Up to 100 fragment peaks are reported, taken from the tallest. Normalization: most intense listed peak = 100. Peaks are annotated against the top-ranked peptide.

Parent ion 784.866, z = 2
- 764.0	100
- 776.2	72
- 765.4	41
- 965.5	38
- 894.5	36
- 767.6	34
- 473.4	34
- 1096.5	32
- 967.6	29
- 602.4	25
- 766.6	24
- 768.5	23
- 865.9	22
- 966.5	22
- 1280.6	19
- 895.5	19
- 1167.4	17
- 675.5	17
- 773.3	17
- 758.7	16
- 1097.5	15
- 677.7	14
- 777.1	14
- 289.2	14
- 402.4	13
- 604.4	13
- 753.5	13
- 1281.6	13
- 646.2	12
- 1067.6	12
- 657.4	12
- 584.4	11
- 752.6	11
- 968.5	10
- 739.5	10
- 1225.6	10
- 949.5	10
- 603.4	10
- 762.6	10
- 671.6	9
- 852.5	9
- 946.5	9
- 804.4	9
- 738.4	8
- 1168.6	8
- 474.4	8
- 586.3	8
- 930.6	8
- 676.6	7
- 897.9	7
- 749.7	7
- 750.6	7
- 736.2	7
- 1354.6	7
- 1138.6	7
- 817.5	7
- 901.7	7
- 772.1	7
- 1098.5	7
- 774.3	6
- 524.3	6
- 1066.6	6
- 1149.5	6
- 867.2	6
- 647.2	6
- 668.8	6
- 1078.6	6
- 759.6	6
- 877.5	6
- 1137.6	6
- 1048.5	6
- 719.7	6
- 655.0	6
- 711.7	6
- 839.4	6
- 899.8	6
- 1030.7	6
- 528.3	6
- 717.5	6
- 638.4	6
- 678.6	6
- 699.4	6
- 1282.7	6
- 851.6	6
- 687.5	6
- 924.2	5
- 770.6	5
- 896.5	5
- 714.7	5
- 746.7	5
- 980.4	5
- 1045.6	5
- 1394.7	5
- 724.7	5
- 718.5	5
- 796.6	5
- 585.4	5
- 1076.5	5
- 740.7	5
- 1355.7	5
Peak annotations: 289.2 [y2 +NR]; 402.4 [y3 +I]; 473.4 [y4 +A]; 602.4 [y5 +E]; 765.4 [y6 +Y]; 894.5 [y7 +E]; 965.5 [y8 +A]; 1225.6 [y10 +EM]; 1354.6 [y11 +E]; 604.4 [b5]; 675.5 [b6 +A]; 804.4 [b7 +E]; 967.6 [b8 +Y]; 1167.4 [b10 +EA]; 1280.6 [b11 +I]; 1394.7 [b12 +N]; 584.4 [y5-H2O]; 877.5 [y7-NH3]; 586.3 [b5-H2O]; 657.4 [b6-H2O]; 949.5 [b8-H2O]; 1149.5 [b10-H2O]; 1096.5 [y9 or b9]; 776.2 [precursor-H2O 2+]; 474.4 [y4 iso1]; 603.4 [y5 iso1]; 676.6 [b6 iso1]; 766.6 [y6 iso1]; 895.5 [y7 iso1]; 966.5 [y8 iso1]; 968.5 [b8 iso1]; 1168.6 [b10 iso1]; 1281.6 [b11 iso1]; 1355.7 [y11 iso1]
Top candidate: TLEEMAEYEAINR (confidence 99%)
Mods: none; Share of listed intensity explained: 49%; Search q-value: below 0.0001; Observed mass: 1567.717 Da; Residues whose order the peaks leave open: T1-L2, E4-M5

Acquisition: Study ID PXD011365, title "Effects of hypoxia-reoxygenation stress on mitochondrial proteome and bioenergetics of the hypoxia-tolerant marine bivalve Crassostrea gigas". The analysed material came from Magallana gigas. Conditions of this sample: material: gill mitochondria; extract: phosphoprotein-enriched mitochondrial proteins. Proteolysis: trypsin. Expect fragment mass errors of up to 0.5 m/z.